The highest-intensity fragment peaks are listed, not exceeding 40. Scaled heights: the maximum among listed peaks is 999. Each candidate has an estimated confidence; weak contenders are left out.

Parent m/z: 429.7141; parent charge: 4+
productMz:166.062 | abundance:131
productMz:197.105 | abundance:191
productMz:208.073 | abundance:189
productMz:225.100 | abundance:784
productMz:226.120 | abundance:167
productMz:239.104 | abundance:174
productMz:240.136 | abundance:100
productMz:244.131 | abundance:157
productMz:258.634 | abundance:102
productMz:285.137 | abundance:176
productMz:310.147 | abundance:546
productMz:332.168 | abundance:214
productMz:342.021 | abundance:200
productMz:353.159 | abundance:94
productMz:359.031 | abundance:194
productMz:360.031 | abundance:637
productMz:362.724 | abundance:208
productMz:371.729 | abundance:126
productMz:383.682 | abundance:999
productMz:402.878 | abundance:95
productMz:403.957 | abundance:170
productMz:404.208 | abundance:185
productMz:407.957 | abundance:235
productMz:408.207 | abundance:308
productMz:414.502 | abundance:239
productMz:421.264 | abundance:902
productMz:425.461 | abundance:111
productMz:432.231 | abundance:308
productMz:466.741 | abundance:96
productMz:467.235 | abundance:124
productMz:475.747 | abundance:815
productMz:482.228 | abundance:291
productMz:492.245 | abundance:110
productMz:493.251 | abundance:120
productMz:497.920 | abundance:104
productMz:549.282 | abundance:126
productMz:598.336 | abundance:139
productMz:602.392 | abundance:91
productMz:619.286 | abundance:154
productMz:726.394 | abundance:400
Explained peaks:
239.104,y(2) +YG
482.228,y(4) +DK
619.286,y(5) +H
310.147,y(5)^2
383.682,y(6)^2 +F
497.920,y(12)^3
407.957,y(13)^4 +H
225.100,b(2) +SH
353.159,b(3) +Q
475.747,b(8)^2
549.282,b(9)^2 +F
493.251,b(12)^3 +HDK
466.741,b(8)-H2O^2
467.235,b(8)-NH3^2
197.105,a(2)
425.461,precursor-NH3^4
244.131,internal DK
285.137,internal FH
408.207,y(13)^4+i
Suggested sequence: SHQKRTPDFHDKYG
Confidence: probable, 90%
Error: +5.7 ppm
Share of listed intensity explained: 53%
From protein: Cytochrome c oxidase subunit 7B, mitochondrial (COX7B, P24311)
Residues: 25-38
Organism: Homo sapiens
Residues the ladder does not order: K4-D8, D11-K12, Y13-G14

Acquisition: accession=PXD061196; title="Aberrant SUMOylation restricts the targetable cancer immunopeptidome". Biological source: Homo sapiens. Conditions of this sample: strain: Karpas-1106P; material: cells (cell line); health: primary mediastinal large B-cell lymphoma; extract: HLA class-I bound peptides (W6/32 immunopurification). Which protease was used? None; the peptides were measured undigested. How were the spectra acquired? On Q Exactive, using HCD.